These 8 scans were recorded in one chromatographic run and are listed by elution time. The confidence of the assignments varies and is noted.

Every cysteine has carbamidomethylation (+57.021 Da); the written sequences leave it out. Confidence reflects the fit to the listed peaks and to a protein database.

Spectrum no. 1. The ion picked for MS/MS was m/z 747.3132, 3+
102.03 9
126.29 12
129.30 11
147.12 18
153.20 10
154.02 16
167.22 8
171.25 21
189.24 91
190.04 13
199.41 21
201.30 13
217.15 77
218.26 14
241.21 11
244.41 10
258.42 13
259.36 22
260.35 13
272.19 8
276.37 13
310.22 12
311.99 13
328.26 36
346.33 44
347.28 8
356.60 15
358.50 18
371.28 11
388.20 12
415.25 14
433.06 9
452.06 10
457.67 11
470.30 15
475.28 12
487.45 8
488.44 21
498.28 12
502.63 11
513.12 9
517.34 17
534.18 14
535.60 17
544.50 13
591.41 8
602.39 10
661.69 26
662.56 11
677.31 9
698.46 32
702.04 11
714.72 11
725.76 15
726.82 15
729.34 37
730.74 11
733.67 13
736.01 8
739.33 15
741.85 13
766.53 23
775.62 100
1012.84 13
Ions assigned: 147.12: y1, 189.24: a2, 217.15: b2, 276.37: y2, 328.26: b3-H2O, 346.33: b3 or b6(2+), 388.20: y3-NH3, 415.25: b4-H2O, 433.06: b4, 517.34: y4-NH3 or y13(3+), 534.18: y4, 661.69: y11(2+), 775.62: y13(2+), 1012.84: y17(2+)
Peptide: SEESEEPMETDQN[Deamidated]AKEEEK
Conf.: 40%
Not ruled out: SEESEEPMETDQ[Deamidated]NAKEEEK (25%); SEESEEPMETDQNAKEEEK picked at isotope +1 (20%); other (15%)

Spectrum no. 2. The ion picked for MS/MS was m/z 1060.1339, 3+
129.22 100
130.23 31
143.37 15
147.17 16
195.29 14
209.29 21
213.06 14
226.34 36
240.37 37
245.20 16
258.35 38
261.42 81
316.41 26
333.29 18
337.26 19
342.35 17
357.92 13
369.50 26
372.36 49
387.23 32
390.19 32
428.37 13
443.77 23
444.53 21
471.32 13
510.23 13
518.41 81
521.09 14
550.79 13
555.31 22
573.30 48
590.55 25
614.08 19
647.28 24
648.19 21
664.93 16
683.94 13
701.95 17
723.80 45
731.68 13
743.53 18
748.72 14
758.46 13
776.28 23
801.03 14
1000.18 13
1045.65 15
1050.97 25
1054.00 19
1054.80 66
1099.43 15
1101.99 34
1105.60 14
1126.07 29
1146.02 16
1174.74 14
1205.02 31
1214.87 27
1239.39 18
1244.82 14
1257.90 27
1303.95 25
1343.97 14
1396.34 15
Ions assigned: 129.22: y1-H2O, 147.17: y1, 240.37: b2-H2O, 258.35: b2, 261.42: y2, 387.23: b3, 390.19: y3, 518.41: y5, 555.31: b5-H2O, 573.30: b5, 647.28: y6, 723.80: y13(2+), 758.46: y7-H2O or b21(3+), 776.28: y7, 1054.00: prec-H2O(3+), 1099.43: b10, 1101.99: b20(2+), 1105.60: y10, 1174.74: y22(2+), 1239.39: y23(2+), 1396.34: y26(2+)
Peptide: KEEGEQEVAVDEGSDENKVEAEEEGAENK picked at isotope +1
Conf.: 70%
Not ruled out: KEEGEQEVAVDEGSDEN[Deamidated]KVEAEEEGAENK (15%); other (15%)
The 1 Da shift has two readings: isotope or deamidation.

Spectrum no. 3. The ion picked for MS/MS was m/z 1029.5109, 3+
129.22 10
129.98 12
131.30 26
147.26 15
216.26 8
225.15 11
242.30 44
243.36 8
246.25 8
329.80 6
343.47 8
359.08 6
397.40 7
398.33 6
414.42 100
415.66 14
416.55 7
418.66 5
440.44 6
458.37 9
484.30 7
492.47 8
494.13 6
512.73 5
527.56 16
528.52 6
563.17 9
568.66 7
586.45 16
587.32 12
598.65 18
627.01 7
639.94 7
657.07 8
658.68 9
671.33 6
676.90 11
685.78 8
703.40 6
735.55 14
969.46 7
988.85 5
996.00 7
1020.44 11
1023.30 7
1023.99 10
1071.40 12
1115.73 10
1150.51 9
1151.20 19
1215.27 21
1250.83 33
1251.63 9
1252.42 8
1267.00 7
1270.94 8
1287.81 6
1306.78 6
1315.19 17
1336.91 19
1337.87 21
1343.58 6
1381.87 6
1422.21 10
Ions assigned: 129.22: y1-H2O, 147.26: y1, 242.30: b2, 246.25: y2, 343.47: b3, 397.40: y4-NH3, 414.42: y4, 440.44: b4-H2O, 458.37: b4, 527.56: y5, 528.52: y5 13C, 586.45: b5, 598.65: y6, 639.94: y18(3+), 735.55: y7, 1215.27: y23(2+), 1250.83: y24(2+), 1336.91: b25(2+)
Peptide: LQTDQAEASKPTWGTQGDFSTTHALPAVK picked at isotope +1
Conf.: 45%
Not ruled out: LQTDQ[Deamidated]AEASKPTWGTQGDFSTTHALPAVK (30%); LQTDQAEASKPTWGTQ[Deamidated]GDFSTTHALPAVK (10%); other (15%)

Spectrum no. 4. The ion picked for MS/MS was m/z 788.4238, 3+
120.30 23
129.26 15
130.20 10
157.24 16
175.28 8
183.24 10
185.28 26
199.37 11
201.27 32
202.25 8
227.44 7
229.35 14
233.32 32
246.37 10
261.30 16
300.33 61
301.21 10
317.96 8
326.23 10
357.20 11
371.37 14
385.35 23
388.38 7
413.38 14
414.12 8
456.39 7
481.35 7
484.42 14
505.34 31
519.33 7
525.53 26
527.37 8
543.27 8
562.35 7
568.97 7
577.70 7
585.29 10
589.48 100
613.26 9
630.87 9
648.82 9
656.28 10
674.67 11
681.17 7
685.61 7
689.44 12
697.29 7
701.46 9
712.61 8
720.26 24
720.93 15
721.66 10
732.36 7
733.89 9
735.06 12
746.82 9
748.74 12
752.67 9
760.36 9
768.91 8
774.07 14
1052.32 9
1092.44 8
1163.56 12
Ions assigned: -
Peptide: unassigned

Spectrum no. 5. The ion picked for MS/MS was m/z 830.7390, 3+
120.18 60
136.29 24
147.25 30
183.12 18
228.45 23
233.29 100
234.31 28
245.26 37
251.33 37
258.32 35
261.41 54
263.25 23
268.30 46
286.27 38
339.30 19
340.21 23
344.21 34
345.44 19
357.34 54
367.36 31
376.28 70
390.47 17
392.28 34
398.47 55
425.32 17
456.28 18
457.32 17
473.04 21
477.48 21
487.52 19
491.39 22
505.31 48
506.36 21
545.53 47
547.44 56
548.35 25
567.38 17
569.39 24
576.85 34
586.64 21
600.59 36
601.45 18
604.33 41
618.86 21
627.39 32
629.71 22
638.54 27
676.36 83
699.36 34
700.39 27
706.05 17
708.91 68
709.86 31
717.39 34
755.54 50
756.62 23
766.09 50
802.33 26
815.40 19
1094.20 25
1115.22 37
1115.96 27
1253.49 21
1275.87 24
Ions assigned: 120.18: immonium F, 136.29: immonium Y, 147.25: y1, 233.29: a2, 376.28: b3, 473.04: y12(3+), 505.31: b4, 506.36: b4 13C, 547.44: y10(2+), 604.33: b5, 627.39: y11(2+), 629.71: y16(3+), 708.91: y12(2+), 755.54: y6, 756.62: y6 13C, 815.40: y14(2+), 1115.22: y19(2+)
Peptide: LFDEVQEVIYCPAAVHNDLEK picked at isotope +1
Conf.: 85%
Not ruled out: other (15%)

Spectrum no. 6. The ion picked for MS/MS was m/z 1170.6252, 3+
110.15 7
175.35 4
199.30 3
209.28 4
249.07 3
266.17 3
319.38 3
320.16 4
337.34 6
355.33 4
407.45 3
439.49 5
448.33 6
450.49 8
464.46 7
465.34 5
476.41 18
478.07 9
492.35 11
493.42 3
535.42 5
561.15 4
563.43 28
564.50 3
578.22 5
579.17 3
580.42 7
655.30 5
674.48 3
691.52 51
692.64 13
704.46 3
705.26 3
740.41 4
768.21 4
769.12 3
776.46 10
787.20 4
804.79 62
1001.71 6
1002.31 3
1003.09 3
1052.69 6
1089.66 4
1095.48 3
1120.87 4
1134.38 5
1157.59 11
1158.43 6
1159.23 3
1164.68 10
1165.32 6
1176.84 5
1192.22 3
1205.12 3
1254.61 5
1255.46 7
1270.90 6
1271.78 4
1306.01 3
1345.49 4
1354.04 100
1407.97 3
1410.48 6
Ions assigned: 110.15: immonium H, 175.35: y1, 199.30: a2, 209.28: b2-H2O, 355.33: b3, 476.41: y4, 492.35: b4, 493.42: b4 13C, 563.43: b5, 691.52: b6, 776.46: a7, 804.79: b7, 1001.71: y9, 1134.38: y21(2+), 1157.59: y11, 1158.43: y11 13C, 1164.68: prec-H2O(3+), 1176.84: b21(2+), 1270.90: y12, 1271.78: y12 13C, 1407.97: y13
Peptide: LIQHAQIPPEDSEIITNMAHLGVPIVTDSTLR picked at isotope +1
Conf.: 65%
Not ruled out: LIQHAQIPPEDSEIITN[Deamidated]MAHLGVPIVTDSTLR (20%); other (15%)
The 1 Da shift has two readings: isotope or deamidation.

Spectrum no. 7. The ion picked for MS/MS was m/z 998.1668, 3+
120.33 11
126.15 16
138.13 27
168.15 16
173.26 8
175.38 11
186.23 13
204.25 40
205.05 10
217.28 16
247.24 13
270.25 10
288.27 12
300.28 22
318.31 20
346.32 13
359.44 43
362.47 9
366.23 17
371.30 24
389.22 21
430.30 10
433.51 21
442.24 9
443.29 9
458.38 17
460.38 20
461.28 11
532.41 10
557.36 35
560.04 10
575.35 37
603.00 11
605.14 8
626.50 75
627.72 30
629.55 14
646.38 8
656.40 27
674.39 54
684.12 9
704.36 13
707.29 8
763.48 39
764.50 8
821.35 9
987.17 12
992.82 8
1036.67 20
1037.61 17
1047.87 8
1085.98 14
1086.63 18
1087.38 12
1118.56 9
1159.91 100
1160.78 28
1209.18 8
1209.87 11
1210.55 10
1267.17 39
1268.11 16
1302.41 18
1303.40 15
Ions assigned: 217.28: b2, 270.25: y2-H2O, 288.27: y2, 300.28: b3-H2O, 318.31: b3, 359.44: y3, 371.30: b4-H2O, 389.22: b4, 442.24: b5-H2O, 458.38: y4, 460.38: b5, 557.36: b6-H2O, 560.04: y11(2+), 575.35: b6, 626.50: y6, 646.38: a7, 656.40: b7-H2O, 674.39: b7, 684.12: y13(2+), 763.48: y7, 764.50: y7 13C, 821.35: b8, 987.17: y18(2+), 1036.67: y19(2+), 1159.91: y21(2+), 1209.18: y22(2+), 1302.41: y24(2+)
Peptide: TDTAADVFVVFTDNETFAGQVHPAVALR picked at isotope +1
Conf.: 85%
Not ruled out: other (15%)

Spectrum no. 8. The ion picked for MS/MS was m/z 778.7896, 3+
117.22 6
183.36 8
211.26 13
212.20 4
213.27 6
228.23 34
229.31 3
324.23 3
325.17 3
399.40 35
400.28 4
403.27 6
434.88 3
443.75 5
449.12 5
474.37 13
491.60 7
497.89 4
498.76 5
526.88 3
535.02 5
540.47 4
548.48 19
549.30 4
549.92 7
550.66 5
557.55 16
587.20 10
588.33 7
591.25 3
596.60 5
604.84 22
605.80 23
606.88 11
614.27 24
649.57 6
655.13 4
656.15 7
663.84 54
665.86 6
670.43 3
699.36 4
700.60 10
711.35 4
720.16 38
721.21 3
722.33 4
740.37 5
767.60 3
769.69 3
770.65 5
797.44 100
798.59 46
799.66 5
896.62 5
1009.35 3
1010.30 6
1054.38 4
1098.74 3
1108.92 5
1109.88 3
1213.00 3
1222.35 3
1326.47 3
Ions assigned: 211.26: b2-NH3, 228.23: b2, 399.40: y7(2+), 403.27: y3, 474.37: y4, 548.48: b10-H2O(2+), 557.55: b10(2+), 587.20: y5, 604.84: b11-H2O(2+), 605.80: b11-NH3(2+), 614.27: b11(2+), 663.84: b12(2+), 700.60: y6, 720.16: b13(2+), 740.37: b7, 769.69: b14(2+), 797.44: y7, 798.59: y7 13C, 896.62: y8, 1054.38: y19(2+), 1108.92: y10, 1109.88: y10 13C
Peptide: VQPNSTLTK[Carbamyl]TLVLVPLLANNR
Conf.: 75%
Not ruled out: other (25%)

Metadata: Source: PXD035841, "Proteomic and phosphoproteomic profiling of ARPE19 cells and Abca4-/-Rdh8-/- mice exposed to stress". The study covers Homo sapiens and Mus musculus. Sample details: genotype: Abca4-/-Rdh8-/- double knockout; material: retina. Protease: trypsin. For these measurements the instrument was Orbitrap Fusion Lumos and fragmentation was done by HCD. Low-resolution MS/MS; allow 0.5 m/z on fragment masses.